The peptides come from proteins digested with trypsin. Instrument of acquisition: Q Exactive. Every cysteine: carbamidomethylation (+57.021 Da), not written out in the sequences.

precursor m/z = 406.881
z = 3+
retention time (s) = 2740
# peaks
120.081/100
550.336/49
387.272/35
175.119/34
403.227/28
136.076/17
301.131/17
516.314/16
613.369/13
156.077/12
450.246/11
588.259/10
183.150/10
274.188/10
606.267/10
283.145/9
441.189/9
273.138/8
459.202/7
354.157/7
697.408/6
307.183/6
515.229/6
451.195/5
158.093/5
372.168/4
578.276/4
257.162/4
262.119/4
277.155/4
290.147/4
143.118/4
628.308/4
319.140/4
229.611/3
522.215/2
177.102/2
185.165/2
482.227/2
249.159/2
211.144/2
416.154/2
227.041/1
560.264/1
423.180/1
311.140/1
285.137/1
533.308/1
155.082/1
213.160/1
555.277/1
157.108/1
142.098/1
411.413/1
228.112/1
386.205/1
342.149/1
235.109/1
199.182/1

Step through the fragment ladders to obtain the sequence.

From precursor m/z 406.881 and charge 3+, the neutral mass comes to 1217.621 Da.

y series (read from the C-terminus; start 19.018, water plus a proton):
y1 175.119: +156.101 = R
y2 290.147: +115.028 = D
y3 403.227: +113.080 = L/I
y4 516.314: +113.087 = L/I
y5 613.369: +97.055 = P
What is left from the last y ion to MH+: 605.26 = a gap that this step does not resolve

b ladder from the N-terminus, baseline proton = 1.007:
b2 301.131: +300.124 = a gap that could be H + Y, or N + W
b3 372.168: +71.037 = A
b4 459.202: +87.034 = S
b5 606.267: +147.065 = F

The steps fix [gap 300.124]ASFPLLDR, where a mass stands for residues that they leave open. Mass does not tell L from I, so L stands for either.

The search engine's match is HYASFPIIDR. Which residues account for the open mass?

HY weighs 300.122, for the gap of 300.124.
Total: 1217.619 Da calculated, 1217.621 Da from the precursor.

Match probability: 0.99
Matched peaks: 120.081 -> Imm-F, 175.119 -> y1, 403.227 -> y3, 136.076 -> Imm-Y, 301.131 -> b2, 516.314 -> y4, 613.369 -> y5, 588.259 -> b5-H2O, 183.150 -> internal-PI-CO, 606.267 -> b5, 441.189 -> b4-H2O, 273.138 -> a2, 459.202 -> b4, 354.157 -> b3-H2O, 158.093 -> y1-NH3, 372.168 -> b3, 578.276 -> a5, 290.147 -> y2, 211.144 -> internal-PI, 157.108 -> y1-H2O, 386.205 -> y3-NH3, 235.109 -> internal-YA